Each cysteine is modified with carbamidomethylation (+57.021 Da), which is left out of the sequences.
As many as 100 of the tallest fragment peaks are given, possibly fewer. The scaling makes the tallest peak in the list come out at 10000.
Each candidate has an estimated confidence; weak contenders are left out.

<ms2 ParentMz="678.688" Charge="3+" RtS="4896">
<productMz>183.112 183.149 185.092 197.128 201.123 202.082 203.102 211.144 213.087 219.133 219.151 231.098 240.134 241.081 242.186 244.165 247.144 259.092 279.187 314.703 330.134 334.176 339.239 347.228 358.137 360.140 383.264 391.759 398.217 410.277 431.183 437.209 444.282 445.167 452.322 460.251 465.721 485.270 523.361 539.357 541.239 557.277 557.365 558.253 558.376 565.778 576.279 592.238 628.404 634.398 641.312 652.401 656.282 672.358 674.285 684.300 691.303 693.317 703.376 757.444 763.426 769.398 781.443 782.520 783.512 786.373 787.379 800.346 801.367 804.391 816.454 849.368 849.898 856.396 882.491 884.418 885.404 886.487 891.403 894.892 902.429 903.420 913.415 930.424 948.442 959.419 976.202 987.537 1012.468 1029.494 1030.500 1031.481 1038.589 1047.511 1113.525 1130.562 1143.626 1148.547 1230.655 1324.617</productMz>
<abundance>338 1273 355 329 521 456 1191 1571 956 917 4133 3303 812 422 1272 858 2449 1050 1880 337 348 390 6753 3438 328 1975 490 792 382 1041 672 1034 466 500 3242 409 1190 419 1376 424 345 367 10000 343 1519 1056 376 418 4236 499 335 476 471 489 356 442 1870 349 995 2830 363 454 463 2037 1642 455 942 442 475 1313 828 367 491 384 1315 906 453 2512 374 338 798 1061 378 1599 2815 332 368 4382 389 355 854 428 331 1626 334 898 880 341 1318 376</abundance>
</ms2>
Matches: {"VFSNGADLSGVTEEAPLKLS": 0.99}
Chemical formula: C89H144N22O32 | Monoisotopic mass: 2033.0317 Da | Matched intensity: 67% | Cleavages seen: 14 of 19 | Protein match: Alpha-1-antitrypsin (SERPINA1, P01009) | Order not shown by the fragments: V1-F2, N4-A6, P16-L17, L19-S20
Identified fragments:
- 183.149: PL-CO internal
- 201.123: y2-H2O
- 202.082: SN internal
- 203.102: TE-CO internal
- 211.144: PL internal
- 213.087: TE-H2O internal
- 219.133: y2
- 219.151: a2
- 231.098: TE internal
- 241.081: EE-H2O internal
- 242.186: LK internal
- 247.144: b2
- 259.092: EE internal
- 279.187: y5^2
- 314.703: y6^2
- 334.176: b3
- 339.239: PLK internal
- 347.228: y3
- 358.137: NGAD internal
- 360.140: TEE internal
- 410.277: APLK internal
- 452.322: PLKL internal
- 485.270: y9-H2O^2
- 539.357: y5-H2O
- 557.365: y5
- 576.279: b6
- 628.404: y6
- 691.303: b7
- 757.444: y7
- 786.373: b8-H2O
- 804.391: b8
- 886.487: y8
- 930.424: b10-H2O
- 948.442: b10
- 987.537: y9
- 1029.494: b11-H2O
- 1047.511: b11
- 1143.626: y11
- 1148.547: b12
- 1230.655: y12

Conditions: Sample species: Homo sapiens. Peptides were fragmented with HCD.